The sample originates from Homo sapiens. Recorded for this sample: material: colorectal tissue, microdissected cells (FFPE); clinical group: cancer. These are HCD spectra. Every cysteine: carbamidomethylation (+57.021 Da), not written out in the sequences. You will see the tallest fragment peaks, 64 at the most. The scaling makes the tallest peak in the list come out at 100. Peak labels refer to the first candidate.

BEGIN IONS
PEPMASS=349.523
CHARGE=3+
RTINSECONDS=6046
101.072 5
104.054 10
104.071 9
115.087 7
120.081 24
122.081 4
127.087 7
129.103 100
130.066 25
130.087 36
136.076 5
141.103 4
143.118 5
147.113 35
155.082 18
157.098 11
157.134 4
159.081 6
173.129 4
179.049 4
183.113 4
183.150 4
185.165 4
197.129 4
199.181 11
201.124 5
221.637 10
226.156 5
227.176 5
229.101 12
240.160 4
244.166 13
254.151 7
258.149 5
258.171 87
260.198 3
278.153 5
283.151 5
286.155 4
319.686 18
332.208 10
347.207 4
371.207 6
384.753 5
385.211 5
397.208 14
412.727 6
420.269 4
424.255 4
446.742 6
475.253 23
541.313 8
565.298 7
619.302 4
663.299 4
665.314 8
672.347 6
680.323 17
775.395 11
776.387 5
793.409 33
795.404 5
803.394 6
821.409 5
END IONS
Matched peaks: y1 at 147.11, y2 at 278.15, y4 at 565.30, y4^2+ at 283.15, y5 at 680.32, y6 at 793.41, y6^2+ at 397.21, y7^2+ at 446.74, y8^2+ at 475.25, b2 at 155.08, b3 at 254.15, b6^2+ at 319.69, b7^2+ at 385.21, y1-H2O at 129.10, y1-NH3 at 130.09, y5-NH3 at 663.30, y6-H2O at 775.40, y6-NH3 at 776.39, a2 at 127.09, a3 at 226.16, imm M at 104.05
Assignment: PGVLDRMMK (99%)
Mods: none
Intensity explained: 50%
Protein match: Protein S100-A11 (S100A11, P31949)
Residues: 57-65
Stretches of unproven order: none